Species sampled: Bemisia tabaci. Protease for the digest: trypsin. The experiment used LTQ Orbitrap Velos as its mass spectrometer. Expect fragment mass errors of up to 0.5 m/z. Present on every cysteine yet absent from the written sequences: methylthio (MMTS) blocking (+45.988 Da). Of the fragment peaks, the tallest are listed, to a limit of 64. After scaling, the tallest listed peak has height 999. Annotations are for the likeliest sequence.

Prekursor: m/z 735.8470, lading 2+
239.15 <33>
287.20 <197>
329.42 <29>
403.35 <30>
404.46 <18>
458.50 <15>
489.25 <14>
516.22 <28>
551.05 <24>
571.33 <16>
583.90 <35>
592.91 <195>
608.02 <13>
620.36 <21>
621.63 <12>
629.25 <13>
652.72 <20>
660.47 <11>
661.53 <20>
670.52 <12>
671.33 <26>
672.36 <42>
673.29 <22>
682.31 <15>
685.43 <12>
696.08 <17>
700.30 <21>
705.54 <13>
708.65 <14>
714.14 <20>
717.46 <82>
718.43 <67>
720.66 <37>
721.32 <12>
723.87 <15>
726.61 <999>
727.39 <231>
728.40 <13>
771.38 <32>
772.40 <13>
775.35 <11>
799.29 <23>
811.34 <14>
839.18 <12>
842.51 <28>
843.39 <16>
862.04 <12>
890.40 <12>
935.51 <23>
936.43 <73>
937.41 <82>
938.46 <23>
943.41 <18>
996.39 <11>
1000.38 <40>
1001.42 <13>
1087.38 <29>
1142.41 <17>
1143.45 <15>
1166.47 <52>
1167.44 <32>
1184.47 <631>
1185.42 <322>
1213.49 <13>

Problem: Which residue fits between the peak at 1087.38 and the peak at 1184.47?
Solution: They sit 97.09 apart, and that matches proline (P) (residue mass 97.05).

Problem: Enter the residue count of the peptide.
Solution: Length: 14 residues.

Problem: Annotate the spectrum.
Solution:
m/z 672.36: y6
m/z 842.51: y8
m/z 1000.38: y10
m/z 1087.38: y11
m/z 1184.47: y12
m/z 592.91: y12(2+)
m/z 661.53: y13(2+)
m/z 287.20: b2
m/z 700.30: b7
m/z 799.29: b8
m/z 1166.47: y12-18
m/z 583.90: y12-18(2+)
m/z 726.61: parent-18(2+)
m/z 673.29: y6 iso1
m/z 843.39: y8 iso1
m/z 1001.42: y10 iso1
m/z 1167.44: y12-18 iso1
m/z 1185.42: y12 iso1

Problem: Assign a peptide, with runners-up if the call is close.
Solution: CHPSGTAVTIEGPR
Confidence in the match: almost certain, 99%
Other candidates: none found

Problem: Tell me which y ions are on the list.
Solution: y6, y8, y10, y11, y12 and y13.